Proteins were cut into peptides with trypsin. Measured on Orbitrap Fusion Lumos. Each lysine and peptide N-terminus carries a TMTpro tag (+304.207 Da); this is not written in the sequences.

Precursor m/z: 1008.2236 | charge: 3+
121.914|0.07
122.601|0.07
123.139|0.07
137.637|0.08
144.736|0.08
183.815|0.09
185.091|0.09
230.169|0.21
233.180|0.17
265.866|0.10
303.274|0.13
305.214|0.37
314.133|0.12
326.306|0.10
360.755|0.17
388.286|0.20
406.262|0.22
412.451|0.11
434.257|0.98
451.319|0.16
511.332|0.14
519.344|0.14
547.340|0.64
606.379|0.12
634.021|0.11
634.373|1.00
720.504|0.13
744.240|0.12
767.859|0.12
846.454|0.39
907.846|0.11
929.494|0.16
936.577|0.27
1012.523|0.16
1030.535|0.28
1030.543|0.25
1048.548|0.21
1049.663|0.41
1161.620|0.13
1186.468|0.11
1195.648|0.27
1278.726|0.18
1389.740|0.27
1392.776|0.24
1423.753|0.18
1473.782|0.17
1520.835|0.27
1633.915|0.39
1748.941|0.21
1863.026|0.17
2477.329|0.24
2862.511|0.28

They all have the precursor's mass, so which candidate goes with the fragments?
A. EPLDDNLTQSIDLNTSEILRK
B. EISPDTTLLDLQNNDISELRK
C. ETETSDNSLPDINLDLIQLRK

B = EISPDTTLLDLQNNDISELRK. Count the b and y ions that match: 5 for A, 16 for B and 4 for C.

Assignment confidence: secure, 99%
Assigned peaks: 634.373: b3, 434.257: b1, 547.340: b2, 1049.663: y6, 1633.915: y11, 846.454: b5, 305.214: tag ion, 1030.535: b7-H2O, 1520.835: y10, 936.577: y5, 1389.740: b10, 1392.776: y9, 406.262: a1, 1748.941: y12, 1048.548: b7, 1278.726: y8, 360.755: y3++, 451.319: y1, 929.494: b6-H2O, 519.344: a2, 720.504: y3, 314.133: int. PDT, 606.379: a3, 185.091: int. SP